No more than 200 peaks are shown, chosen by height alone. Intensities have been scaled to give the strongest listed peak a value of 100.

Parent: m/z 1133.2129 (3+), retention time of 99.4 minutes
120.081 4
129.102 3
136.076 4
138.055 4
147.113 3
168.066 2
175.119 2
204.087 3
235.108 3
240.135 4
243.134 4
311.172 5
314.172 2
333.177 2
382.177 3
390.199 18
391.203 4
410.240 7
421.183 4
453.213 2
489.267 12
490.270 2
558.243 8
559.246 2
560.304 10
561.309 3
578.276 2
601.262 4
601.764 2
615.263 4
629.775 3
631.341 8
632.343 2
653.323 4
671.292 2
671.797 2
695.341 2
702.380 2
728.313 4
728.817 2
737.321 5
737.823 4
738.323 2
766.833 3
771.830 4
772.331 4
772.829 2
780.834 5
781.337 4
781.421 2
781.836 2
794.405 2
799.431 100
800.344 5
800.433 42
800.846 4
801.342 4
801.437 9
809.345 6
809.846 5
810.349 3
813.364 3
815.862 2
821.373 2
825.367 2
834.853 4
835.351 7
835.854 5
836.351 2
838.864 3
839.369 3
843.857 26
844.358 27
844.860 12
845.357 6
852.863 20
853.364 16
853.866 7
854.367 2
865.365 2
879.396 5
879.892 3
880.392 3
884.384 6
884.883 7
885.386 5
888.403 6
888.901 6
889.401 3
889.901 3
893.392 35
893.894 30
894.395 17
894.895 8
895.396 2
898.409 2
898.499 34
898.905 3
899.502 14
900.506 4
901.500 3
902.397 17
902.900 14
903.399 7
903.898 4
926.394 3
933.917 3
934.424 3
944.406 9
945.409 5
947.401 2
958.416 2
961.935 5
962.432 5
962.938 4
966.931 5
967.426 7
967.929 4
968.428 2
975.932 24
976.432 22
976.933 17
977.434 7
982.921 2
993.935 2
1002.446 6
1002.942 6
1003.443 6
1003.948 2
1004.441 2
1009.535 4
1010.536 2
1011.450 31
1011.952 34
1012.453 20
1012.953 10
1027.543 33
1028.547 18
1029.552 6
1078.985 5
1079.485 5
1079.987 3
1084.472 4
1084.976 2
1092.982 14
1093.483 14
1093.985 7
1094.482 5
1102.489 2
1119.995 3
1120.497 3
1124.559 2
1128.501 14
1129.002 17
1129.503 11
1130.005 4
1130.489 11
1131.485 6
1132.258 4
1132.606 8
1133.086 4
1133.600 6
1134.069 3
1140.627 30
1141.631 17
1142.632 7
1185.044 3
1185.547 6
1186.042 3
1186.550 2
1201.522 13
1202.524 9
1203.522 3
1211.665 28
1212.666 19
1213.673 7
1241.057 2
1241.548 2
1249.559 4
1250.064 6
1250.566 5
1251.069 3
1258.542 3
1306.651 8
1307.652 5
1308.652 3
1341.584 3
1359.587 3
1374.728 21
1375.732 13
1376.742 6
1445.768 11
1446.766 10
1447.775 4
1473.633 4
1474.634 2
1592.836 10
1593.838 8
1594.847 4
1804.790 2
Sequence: (ac)-DGAHHGPTMWAGTNSGSVFAYALEVPAAAVGGEK
How sure: 0.90
PTMs: acetylation on the N-terminus
Chemical formula: C150H221N41O48S
Calculated monoisotopic mass: 3396.5833 Da
Error: +9.9 ppm
Intensity explained: 37%
Bond coverage: 15 of 33
Protein: Lethal(2) giant larvae protein homolog 1 (LLGL1, Q15334)
Precursor neutral mass: 3396.617 Da
Stretches of unproven order: D1-V18, G32-E33
Annotation:
m/z 120.081: imm. F
m/z 129.102: y1-H2O
m/z 136.076: imm. Y
m/z 147.113: y1
m/z 235.108: internal AY
m/z 240.135: internal PAA
m/z 243.134: internal LE
m/z 311.172: internal PAAA
m/z 314.172: internal ALE
m/z 333.177: y3
m/z 382.177: internal FAY
m/z 390.199: y4
m/z 391.203: y4 isotope
m/z 410.240: internal PAAAV
m/z 453.213: internal FAYA
m/z 489.267: y5
m/z 490.270: y5 isotope
m/z 560.304: y6
m/z 561.309: y6 isotope
m/z 631.341: y7
m/z 632.343: y7 isotope
m/z 702.380: y8
m/z 781.421: y9-H2O
m/z 799.431: y9
m/z 800.433: y9 isotope
m/z 801.437: y9 2nd isotope
m/z 898.499: y10
m/z 899.502: y10 isotope
m/z 900.506: y10 2nd isotope
m/z 1009.535: y11-H2O
m/z 1010.536: y11-H2O isotope
m/z 1027.543: y11
m/z 1028.547: y11 isotope
m/z 1029.552: y11 2nd isotope
m/z 1124.559: y24-H2O++
m/z 1140.627: y12
m/z 1141.631: y12 isotope
m/z 1142.632: y12 2nd isotope
m/z 1211.665: y13
m/z 1212.666: y13 isotope
m/z 1213.673: y13 2nd isotope
m/z 1374.728: y14
m/z 1375.732: y14 isotope
m/z 1376.742: y14 2nd isotope
m/z 1445.768: y15
m/z 1446.766: y15 isotope
m/z 1447.775: y15 2nd isotope
m/z 1592.836: y16
m/z 1593.838: y16 isotope
m/z 1594.847: y16 2nd isotope

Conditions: The sample under study is from Homo sapiens. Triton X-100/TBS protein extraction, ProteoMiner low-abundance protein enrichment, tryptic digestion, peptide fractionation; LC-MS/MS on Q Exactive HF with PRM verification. Conditions of this sample: material: bladder tissue; method: LC-MS/MS, Q Exactive HF. Digestion: trypsin. Dissociation method: HCD.